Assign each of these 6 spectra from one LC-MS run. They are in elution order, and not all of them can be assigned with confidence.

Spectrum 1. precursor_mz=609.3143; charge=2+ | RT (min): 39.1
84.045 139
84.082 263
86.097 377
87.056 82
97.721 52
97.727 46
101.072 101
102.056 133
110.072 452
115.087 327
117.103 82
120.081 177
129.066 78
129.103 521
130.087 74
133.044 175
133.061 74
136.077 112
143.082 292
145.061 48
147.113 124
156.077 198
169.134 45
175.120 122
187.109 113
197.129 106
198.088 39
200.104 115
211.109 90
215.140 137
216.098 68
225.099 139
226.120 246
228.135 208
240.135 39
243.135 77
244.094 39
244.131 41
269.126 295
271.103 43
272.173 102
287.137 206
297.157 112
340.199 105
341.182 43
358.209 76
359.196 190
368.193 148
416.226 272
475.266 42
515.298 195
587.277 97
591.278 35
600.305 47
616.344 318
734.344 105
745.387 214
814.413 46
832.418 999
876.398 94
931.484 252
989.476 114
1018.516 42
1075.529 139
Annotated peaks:
- y8, 832.418
- a2, 115.087
- y6, 616.344
- b4-H2O, 269.126
- b2, 143.082
- y4, 416.226
- y9, 931.484
- internal GSV-H2O, 226.120
- y7, 745.387
- b4, 287.137
- y5, 515.298
- b5-H2O, 368.193
- Imm-E-H2O, 84.045
- Imm-E, 102.056
- y1, 175.120
- b3, 200.104
- internal SV, 187.109
- y2, 272.173
- internal AG-CO, 101.072
- internal AG, 129.066
- internal AGS, 216.098
- internal GS, 145.061
- prec-H2O++, 600.305
- y8-H2O, 814.413
- internal VGSP, 341.182
- y10, 1018.516
- internal GSV, 244.131
- internal AGS-H2O, 198.088
Leading candidate: AAGSVSETVGSPR
Confidence: 99%
Modified residues: none
Calculated monoisotopic mass: 1216.6048 Da
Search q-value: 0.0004
Peptide ends: one end was not made by the enzyme

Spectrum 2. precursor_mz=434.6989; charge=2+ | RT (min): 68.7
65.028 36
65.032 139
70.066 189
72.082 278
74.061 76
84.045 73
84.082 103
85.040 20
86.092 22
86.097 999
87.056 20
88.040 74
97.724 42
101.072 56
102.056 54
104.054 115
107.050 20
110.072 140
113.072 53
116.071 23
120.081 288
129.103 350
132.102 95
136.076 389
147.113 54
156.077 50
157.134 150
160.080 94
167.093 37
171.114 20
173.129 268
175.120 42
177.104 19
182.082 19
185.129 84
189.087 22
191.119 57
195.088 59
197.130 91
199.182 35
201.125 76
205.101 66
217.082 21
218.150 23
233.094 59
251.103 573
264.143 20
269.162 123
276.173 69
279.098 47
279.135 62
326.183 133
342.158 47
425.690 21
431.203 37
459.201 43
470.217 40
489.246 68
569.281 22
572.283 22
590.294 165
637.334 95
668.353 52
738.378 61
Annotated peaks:
- Imm-L/I, 86.097
- a2, 251.103
- Imm-Y, 136.076
- y5, 590.294
- Imm-H, 110.072
- y3, 326.183
- y2, 269.162
- y1, 132.102
- Imm-T, 74.061
- a1, 88.040
- y4, 489.246
- internal GH, 195.088
- b2, 279.098
- internal TYGH, 459.201
- internal GH-CO, 167.093
- y5-H2O, 572.283
- prec-H2O++, 425.690
Leading candidate: DYTYGHL
Confidence: 75%

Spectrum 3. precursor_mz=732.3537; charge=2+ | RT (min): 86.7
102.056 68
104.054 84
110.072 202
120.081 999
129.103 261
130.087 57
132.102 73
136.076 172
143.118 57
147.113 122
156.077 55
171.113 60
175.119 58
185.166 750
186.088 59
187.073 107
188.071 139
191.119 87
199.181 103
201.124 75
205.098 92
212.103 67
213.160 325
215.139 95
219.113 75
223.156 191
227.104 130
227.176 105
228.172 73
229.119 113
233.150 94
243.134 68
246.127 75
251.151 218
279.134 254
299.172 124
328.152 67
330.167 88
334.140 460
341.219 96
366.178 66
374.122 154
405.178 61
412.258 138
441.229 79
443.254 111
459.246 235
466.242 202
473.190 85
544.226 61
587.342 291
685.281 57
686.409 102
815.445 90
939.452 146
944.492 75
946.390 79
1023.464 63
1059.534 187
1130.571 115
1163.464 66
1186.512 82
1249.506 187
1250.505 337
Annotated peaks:
- Imm-F, 120.081
- b3, 334.140
- y5, 587.342
- y4, 459.246
- y9, 1059.534
- internal DEE, 374.122
- y10, 1130.571
- b2, 187.073
- y6, 686.409
- y2-H2O, 215.139
- y2, 233.150
- y7, 815.445
- internal DEEV, 473.190
- y8, 944.492
- y1, 132.102
- Imm-E, 102.056
- internal PET, 328.152
- b4, 405.178
Leading candidate: ADFADEEVKPETL
Confidence: 99%
Modified residues: none
Calculated monoisotopic mass: 1462.6828 Da
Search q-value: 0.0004
Peptide ends: one end was not made by the enzyme

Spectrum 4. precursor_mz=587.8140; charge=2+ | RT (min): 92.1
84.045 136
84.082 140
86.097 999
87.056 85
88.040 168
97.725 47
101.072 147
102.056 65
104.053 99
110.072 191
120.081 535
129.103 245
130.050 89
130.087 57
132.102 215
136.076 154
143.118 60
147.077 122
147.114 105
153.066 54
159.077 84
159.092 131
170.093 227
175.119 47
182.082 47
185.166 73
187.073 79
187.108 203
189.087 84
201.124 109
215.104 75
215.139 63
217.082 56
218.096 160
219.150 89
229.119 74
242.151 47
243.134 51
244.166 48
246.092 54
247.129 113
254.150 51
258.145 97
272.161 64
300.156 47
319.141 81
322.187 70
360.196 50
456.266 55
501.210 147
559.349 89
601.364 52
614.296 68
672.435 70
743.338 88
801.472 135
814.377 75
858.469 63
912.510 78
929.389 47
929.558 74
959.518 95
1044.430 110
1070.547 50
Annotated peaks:
- Imm-L/I, 86.097
- y1-H2O, 129.103
- a2, 218.096
- Imm-Q, 101.072
- Imm-K-NH3, 84.082
- Imm-E-H2O, 84.045
- y7, 801.472
- y1, 147.114
- Imm-M, 104.053
- y5, 559.349
- a1, 87.056
- y8-NH3, 912.510
- y6, 672.435
- Imm-E, 102.056
- y1-NH3, 130.087
- y8-H2O++, 456.266
- b2, 246.092
- internal ELG, 300.156
Leading candidate: NMQELGELIK
Confidence: 90%
Modified residues: none
Calculated monoisotopic mass: 1173.6064 Da
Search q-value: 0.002
Peptide ends: one end was not made by the enzyme

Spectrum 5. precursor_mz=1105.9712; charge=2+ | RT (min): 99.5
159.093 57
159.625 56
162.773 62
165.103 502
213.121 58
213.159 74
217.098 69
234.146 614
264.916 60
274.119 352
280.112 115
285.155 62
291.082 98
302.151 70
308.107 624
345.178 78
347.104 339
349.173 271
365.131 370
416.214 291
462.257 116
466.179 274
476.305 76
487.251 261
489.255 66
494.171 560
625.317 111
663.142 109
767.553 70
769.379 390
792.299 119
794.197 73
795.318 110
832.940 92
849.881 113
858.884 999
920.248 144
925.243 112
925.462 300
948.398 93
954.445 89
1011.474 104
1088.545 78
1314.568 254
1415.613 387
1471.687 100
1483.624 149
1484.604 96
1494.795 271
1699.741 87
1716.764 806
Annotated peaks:
- y16++, 858.884
- y16, 1716.764
- b2, 308.107
- y2, 234.146
- b4, 494.171
- y7, 769.379
- y13, 1415.613
- b3, 365.131
- internal C[Carbamidomethyl]GE, 347.104
- y9, 925.462
- a4, 466.179
- y3, 349.173
- y12, 1314.568
- y4, 462.257
- a2, 280.112
- y16-H2O++, 849.881
- y5, 625.317
- b7, 795.318
- y16-NH3, 1699.741
- internal PGF, 302.151
Leading candidate: FC[Carbamidomethyl]GEPGFTC[Carbamidomethyl]NDGVGSYLDSK isolated at M+1
Confidence: 99%
Modified residues: carbamidomethylation on C2 and carbamidomethylation on C9
Calculated monoisotopic mass: 2208.9092 Da
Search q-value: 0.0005

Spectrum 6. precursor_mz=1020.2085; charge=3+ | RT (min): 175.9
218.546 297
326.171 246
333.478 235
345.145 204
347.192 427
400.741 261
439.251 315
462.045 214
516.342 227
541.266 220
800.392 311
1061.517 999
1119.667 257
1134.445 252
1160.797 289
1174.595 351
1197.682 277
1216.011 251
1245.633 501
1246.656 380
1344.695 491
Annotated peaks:
- y9, 1061.517
- y11, 1245.633
- y12, 1344.695
- y3, 347.192
- y10, 1174.595
- b4-H2O, 439.251
- b7, 800.392
- b3-H2O, 326.171
Leading candidate: ETLLDVEFPLVESQLVAIDTQLEQAEK isolated at M+1
Confidence: 60%

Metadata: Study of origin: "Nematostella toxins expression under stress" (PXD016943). The specimen is from Nematostella vectensis. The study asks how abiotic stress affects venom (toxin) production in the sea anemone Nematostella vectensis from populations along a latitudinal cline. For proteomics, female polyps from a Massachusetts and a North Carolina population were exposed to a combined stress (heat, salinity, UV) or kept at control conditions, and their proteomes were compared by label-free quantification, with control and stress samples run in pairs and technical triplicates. Experimental condition: material: whole polyps (3 females pooled); strain: North Carolina population; treatment: control (20 °C, normal conditions). Digestion enzyme: trypsin. The peptide ions were fragmented by HCD; the mass spectrometer was Q Exactive.